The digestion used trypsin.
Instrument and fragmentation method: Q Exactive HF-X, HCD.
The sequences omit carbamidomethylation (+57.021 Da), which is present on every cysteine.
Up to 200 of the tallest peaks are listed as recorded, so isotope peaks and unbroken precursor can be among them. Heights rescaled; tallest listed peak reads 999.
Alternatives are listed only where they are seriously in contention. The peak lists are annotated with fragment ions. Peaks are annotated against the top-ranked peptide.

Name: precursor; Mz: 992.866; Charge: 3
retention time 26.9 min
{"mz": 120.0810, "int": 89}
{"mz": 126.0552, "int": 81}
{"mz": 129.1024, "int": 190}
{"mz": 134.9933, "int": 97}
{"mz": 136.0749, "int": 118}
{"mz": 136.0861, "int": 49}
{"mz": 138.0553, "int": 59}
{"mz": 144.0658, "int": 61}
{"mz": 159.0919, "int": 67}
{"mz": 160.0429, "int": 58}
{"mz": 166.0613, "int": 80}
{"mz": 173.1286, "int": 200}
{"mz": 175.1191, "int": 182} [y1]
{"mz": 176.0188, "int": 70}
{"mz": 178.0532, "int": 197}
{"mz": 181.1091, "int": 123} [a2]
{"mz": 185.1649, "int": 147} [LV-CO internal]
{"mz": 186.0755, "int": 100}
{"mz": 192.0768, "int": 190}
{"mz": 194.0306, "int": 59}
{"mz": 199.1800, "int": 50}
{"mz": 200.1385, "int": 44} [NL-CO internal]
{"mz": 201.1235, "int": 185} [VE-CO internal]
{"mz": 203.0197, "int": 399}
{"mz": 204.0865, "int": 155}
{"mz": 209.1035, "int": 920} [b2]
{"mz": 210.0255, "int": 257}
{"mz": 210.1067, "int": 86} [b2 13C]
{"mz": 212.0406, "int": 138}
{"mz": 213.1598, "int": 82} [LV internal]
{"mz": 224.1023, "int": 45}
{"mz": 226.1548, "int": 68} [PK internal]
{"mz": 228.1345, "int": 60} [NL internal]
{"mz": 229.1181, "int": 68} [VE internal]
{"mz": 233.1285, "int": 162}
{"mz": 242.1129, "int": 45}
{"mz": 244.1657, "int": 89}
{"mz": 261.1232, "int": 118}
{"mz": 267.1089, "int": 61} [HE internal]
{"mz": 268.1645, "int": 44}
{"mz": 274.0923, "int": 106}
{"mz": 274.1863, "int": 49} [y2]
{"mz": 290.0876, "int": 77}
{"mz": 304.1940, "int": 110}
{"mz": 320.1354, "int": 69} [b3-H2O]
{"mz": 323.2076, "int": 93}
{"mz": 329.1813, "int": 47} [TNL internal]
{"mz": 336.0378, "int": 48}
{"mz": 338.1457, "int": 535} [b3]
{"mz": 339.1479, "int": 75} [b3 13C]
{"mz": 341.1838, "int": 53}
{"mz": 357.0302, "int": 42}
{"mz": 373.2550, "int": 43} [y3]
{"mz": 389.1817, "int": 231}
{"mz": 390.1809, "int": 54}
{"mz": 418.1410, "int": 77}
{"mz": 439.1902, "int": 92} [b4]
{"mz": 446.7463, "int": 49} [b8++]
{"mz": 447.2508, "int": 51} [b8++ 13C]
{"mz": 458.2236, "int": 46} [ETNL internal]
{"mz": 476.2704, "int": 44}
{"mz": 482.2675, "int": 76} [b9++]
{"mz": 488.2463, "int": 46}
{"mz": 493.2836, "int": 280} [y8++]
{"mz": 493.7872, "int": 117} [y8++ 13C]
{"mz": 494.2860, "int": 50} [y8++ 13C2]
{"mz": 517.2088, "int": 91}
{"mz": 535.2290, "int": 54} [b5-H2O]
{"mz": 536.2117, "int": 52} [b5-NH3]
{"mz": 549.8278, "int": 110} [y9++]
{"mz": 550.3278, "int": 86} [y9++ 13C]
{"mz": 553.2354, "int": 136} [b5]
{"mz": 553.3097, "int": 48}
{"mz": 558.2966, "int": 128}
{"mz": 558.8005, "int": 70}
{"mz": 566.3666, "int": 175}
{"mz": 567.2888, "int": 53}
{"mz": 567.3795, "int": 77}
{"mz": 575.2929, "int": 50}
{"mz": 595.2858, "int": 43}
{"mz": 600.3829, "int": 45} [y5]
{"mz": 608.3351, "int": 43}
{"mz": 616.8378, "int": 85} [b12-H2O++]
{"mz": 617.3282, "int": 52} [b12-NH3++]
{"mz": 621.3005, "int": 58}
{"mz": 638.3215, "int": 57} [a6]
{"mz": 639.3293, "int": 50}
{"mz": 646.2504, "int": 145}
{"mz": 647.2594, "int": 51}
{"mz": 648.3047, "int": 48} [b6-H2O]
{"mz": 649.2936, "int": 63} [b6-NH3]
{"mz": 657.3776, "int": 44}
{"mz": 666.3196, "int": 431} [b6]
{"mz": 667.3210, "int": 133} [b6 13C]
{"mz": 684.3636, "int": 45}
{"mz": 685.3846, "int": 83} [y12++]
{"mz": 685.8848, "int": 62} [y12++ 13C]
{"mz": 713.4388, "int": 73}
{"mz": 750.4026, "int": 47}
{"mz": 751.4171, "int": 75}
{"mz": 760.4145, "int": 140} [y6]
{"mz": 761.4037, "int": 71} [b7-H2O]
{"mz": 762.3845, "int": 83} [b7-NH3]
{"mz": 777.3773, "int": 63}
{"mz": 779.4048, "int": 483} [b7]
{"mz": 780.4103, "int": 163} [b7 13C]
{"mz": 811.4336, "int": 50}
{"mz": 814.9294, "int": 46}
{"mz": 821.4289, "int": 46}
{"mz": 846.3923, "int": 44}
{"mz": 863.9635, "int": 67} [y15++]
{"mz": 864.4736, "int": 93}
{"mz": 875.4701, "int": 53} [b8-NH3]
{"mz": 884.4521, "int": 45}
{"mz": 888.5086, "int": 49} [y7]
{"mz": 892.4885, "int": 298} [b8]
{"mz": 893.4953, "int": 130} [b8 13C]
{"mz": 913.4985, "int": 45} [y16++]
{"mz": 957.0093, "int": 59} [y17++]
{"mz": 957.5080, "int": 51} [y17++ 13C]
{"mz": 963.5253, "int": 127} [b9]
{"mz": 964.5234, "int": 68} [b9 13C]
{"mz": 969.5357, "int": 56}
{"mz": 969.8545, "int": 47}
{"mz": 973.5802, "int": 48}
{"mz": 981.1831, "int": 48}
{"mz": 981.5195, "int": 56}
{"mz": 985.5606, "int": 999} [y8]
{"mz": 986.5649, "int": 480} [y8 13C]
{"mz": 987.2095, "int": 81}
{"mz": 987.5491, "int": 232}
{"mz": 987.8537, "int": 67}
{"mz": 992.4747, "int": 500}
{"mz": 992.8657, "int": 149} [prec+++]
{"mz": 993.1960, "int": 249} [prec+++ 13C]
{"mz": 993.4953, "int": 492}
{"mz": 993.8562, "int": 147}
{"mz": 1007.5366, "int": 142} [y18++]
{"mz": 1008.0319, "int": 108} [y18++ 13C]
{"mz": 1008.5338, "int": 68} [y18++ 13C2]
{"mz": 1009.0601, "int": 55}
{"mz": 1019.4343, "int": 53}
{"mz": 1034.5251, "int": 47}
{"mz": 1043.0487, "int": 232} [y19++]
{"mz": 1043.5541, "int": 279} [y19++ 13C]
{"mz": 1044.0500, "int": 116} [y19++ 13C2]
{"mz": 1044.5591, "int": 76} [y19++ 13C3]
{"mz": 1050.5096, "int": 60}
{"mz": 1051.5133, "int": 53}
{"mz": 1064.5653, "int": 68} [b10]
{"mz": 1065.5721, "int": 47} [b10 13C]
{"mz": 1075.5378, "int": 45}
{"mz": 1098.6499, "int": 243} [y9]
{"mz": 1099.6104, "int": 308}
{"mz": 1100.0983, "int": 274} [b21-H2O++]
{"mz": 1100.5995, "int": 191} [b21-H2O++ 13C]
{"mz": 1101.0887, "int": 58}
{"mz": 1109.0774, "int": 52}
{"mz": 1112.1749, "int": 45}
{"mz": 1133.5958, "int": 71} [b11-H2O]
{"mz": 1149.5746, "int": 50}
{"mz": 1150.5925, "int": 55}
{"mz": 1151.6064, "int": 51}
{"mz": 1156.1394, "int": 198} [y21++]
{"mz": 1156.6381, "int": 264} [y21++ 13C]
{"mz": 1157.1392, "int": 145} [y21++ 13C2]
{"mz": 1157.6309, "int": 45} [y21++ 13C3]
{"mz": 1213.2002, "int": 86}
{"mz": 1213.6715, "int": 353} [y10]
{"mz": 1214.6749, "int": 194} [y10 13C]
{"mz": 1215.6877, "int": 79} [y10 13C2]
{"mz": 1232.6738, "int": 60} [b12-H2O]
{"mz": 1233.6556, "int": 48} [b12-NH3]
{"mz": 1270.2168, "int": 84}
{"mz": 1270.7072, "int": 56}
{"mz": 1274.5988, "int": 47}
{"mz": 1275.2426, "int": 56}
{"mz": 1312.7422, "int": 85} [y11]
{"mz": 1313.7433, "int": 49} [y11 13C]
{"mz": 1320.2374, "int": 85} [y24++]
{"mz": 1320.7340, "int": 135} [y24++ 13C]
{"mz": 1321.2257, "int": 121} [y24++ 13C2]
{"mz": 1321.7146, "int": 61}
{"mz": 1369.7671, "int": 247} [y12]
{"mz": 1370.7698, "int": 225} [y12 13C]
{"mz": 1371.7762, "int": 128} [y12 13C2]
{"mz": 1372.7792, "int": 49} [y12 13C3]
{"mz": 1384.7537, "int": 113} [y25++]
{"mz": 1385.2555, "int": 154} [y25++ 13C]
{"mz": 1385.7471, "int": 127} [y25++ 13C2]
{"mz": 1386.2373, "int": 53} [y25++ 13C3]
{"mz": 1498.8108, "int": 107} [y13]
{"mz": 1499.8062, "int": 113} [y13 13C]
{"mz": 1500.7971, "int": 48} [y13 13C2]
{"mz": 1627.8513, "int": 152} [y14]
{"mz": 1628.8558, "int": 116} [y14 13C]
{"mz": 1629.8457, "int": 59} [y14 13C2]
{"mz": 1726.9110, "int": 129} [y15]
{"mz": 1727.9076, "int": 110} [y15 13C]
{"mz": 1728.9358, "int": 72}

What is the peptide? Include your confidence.
AHETNLLIATSVVEEGVDIPKCNLVVR
Confidence in the match: confident